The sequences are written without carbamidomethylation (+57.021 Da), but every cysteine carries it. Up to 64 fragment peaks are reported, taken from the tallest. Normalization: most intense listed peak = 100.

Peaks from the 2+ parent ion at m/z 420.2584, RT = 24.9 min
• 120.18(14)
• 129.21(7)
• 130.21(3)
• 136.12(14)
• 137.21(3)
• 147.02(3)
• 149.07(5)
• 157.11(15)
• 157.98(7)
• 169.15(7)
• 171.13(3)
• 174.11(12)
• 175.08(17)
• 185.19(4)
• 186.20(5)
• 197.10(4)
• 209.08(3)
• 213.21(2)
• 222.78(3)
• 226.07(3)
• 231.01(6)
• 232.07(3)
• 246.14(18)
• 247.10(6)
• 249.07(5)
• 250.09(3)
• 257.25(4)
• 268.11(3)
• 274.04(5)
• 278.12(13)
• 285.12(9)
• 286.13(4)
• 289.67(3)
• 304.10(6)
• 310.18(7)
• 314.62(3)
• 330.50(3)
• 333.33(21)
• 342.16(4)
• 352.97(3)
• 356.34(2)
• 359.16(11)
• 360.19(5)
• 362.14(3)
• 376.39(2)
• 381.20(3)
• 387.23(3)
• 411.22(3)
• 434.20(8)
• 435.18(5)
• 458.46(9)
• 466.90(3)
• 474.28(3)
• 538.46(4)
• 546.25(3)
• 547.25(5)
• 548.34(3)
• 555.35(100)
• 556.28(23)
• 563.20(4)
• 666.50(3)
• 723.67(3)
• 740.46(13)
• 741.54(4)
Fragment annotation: 157.11 (b2), 175.08 (y1), 246.14 (y2), 257.25 (a3), 268.11 (b3-NH3), 278.12 (y5(2+)), 285.12 (b3), 359.16 (y3), 458.46 (y4), 555.35 (y5), 556.28 (y5+i), 740.46 (y7), 741.54 (y7+i)
Peptide call: VGQPVLAR
Certainty: near certain, 99%
Next best: none found
Mods: none
Formula: C37H66N12O10
Monoisotopic mass: 838.5025 Da
Error: -0.3 ppm
Matched intensity: 49%
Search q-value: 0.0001
Protein: Hydroxyacylglutathione hydrolase (gloB, B7KNY3)
Position in protein: 228-235
Measured neutral mass: 838.502 Da
Stretches of unproven order: none

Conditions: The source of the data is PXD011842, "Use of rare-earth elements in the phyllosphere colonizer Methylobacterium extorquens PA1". The sample is from Methylorubrum extorquens PA1. The digest was prepared with trypsin. Fragment spectra were generated by HCD and measured on Orbitrap Fusion. MS2 resolution: low (0.5 m/z tolerance).